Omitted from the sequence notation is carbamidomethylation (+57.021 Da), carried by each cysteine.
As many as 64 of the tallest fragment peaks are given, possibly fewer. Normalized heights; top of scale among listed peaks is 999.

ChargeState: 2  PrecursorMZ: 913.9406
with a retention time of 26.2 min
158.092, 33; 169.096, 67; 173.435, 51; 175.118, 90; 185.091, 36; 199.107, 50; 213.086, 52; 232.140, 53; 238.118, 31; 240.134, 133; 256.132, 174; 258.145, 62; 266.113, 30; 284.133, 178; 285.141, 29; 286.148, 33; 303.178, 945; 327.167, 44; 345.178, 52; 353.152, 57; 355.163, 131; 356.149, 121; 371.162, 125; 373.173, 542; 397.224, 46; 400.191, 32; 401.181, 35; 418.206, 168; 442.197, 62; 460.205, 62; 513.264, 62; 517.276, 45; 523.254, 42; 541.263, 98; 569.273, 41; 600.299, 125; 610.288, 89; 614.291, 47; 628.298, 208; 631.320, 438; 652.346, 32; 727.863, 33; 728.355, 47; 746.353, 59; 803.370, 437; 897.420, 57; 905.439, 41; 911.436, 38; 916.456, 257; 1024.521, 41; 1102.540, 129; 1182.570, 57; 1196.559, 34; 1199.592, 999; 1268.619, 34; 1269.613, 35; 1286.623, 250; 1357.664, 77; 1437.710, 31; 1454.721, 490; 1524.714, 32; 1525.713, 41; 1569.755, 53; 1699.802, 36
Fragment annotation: y1 (175.118) | y2 (232.140) | y3 (303.178) | y4 (418.206) | y5 (517.276) | y6 (631.320) | y7 (746.353) | y8 (803.370) | y9 (916.456) | y10 (1102.540) | y11 (1199.592) | y11++ (600.299) | y12 (1286.623) | y13 (1357.664) | y14 (1454.721) | y14++ (727.863) | y15 (1569.755) | b2 (258.145) | b3 (373.173) | b5 (541.263) | b6 (628.298) | b8 (911.436) | b9 (1024.521) | b11 (1196.559) | b14 (1524.714) | y1-NH3 (158.092) | y3-NH3 (286.148) | y4-NH3 (401.181) | y6-NH3 (614.291) | y11-NH3 (1182.570) | y12-H2O (1268.619) | y12-NH3 (1269.613) | y14-NH3 (1437.710) | b2-H2O (240.134) | b3-H2O (355.163) | b3-NH3 (356.149) | b5-H2O (523.254) | b6-H2O (610.288) | a3 (345.178) | precursor-NH3++ (905.439) | int. PAS-H2O (238.118) | int. PAS (256.132) | int. DPAS (371.162) | int. PWL (397.224) | int. PWLGD (569.273) | int. PASPWL (652.346) | b14 13C (1525.713)
Best match: KEDPASPWLGDNVN(deam)AGR
P(correct): 98%
Not ruled out: none
PTMs: deamidation on N14
Theoretical neutral mass: 1825.8595 Da
Mass error: +3.9 ppm
Explained intensity: 88%
Bond coverage: 15 of 16
Source protein: Major outer membrane protein (HMPREF0397_1003, D5RCR8)
Protein positions: 77-93
Taxon: Fusobacterium nucleatum
Precursor neutral mass: 1825.867 Da
Stretches of unproven order: K1-E2

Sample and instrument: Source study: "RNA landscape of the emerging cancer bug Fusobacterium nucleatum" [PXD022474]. Organism of origin: Fusobacterium nucleatum subsp. nucleatum ATCC 23726. Conditions of this sample: strain: ATCC 23726. Peptides were produced with trypsin as the protease. Mass spectrometer Orbitrap Fusion, fragmentation HCD.